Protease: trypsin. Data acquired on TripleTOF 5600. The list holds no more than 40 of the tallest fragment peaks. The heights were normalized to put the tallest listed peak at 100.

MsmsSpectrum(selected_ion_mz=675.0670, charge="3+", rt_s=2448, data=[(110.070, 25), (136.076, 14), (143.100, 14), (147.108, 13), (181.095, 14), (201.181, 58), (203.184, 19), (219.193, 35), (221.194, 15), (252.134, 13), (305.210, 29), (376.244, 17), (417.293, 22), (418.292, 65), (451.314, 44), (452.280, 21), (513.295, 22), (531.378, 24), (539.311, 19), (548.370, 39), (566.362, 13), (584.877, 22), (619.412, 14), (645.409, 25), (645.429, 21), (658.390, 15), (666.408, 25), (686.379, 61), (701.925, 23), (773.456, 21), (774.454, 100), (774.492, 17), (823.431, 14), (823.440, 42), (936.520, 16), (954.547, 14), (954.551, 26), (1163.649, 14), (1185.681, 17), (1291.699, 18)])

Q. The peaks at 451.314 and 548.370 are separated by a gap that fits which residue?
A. Difference 97.056, in line with proline (P) (residue mass 97.053).

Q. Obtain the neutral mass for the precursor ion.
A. M = (m/z − 1.00728) × 3 = 2022.179 Da.

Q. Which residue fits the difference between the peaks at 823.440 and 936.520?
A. The difference is 113.080, which corresponds to leucine or isoleucine (L/I), residue mass 113.084.

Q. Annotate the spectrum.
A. [(451.314, "y1 +K[iTRAQ8plex]"), (548.370, "y2 +P"), (619.412, "y3 +A"), (376.244, "b1 +[iTRAQ8plex]-A"), (539.311, "b2 +Y"), (686.379, "b3 +F"), (823.440, "b4 +H"), (936.520, "b5 +L"), (1163.649, "b7 +LN"), (1291.699, "b8 +Q"), (658.390, "a3"), (110.070, "Imm-H"), (136.076, "Imm-Y"), (305.210, "whole tag")]

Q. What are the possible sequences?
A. [iTRAQ8plex]-AYFHLLNQIAPK[iTRAQ8plex], 99%